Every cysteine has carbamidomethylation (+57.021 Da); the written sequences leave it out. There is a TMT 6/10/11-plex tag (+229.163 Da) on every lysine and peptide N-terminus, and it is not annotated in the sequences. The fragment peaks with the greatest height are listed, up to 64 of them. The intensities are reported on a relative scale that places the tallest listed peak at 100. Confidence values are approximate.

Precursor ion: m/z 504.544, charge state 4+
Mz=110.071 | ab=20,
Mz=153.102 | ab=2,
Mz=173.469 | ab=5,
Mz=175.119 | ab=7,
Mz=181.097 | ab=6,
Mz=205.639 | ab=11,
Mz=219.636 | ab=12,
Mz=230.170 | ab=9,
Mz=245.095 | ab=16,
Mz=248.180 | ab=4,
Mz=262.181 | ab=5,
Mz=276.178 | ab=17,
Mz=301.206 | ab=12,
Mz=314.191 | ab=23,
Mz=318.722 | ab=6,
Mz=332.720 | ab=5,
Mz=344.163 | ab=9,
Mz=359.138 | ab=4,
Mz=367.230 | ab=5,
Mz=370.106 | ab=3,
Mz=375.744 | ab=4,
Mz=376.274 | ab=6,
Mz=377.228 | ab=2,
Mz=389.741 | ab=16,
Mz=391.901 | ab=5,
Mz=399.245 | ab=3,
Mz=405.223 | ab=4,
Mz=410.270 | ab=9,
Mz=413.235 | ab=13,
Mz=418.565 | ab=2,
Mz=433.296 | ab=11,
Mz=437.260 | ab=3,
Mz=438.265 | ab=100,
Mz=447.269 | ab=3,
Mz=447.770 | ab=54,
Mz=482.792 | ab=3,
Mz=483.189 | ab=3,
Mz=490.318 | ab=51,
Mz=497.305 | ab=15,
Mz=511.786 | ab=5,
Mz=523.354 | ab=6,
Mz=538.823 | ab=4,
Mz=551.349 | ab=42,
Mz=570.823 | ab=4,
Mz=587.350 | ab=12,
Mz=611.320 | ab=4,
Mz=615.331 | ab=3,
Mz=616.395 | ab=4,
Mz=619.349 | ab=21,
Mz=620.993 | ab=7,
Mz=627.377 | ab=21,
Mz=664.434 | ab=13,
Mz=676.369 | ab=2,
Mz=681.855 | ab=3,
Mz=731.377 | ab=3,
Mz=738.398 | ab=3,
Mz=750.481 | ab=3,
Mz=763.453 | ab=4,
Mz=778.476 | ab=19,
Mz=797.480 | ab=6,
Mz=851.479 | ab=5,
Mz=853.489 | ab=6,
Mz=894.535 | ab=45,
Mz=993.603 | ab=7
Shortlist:
- AHLLNPM(ox)VPGLHGGK (very high)
PTMs: oxidation on M7; Elemental formula: C85[13C]8H153N23[15N]2O22S; Theoretical neutral mass: 2014.1552 Da; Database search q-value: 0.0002; Protein's organism: Chaetomium thermophilum; Order not shown by the fragments: G10-L11
Peaks accounted for: 438.27 -> b2, 447.77 -> y7++, 490.32 -> y3, 894.54 -> y7, 551.35 -> b3, 314.19 -> y4++, 619.35 -> y10++, 627.38 -> y4, 110.07 -> imm. H, 778.48 -> b5, 276.18 -> b3++, 245.10 -> int(PM(ox)), 389.74 -> b5++, 497.31 -> y8++, 664.43 -> b4, 413.24 -> y10+++, 219.64 -> b2++, 587.35 -> y10-CH4SO++, 301.21 -> b1, 433.30 -> y2, 410.27 -> a2, 344.16 -> int(PM(ox)V), 230.17 -> cleaved tag, 993.60 -> y8, 376.27 -> y1, 523.35 -> a3, 797.48 -> y6, 332.72 -> b4++, 367.23 -> int(VPGL), 511.79 -> b7++, 570.82 -> y9++, 611.32 -> int(PM(ox)VPGL), 538.82 -> y9-CH4SO++, 405.22 -> int(PGLH), 359.14 -> int(NPM(ox)), 399.25 -> y6++, 750.48 -> a5, 676.37 -> y11++

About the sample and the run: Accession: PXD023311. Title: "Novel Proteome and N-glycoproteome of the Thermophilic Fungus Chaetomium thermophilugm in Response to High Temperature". The specimen is from Thermochaetoides thermophila. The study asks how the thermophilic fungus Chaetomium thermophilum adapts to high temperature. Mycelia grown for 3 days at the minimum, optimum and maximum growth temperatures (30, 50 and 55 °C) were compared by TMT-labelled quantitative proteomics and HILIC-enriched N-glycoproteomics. Recorded for this sample: strain: CGMCC 3.17990; material: mycelium; medium: CCM medium; time: 3 days growth; temperature: 30, 50 and 55 °C mixed in one TMT set; fraction: 10. Protease used: trypsin. Which instrument and fragmentation? Q Exactive Plus and HCD.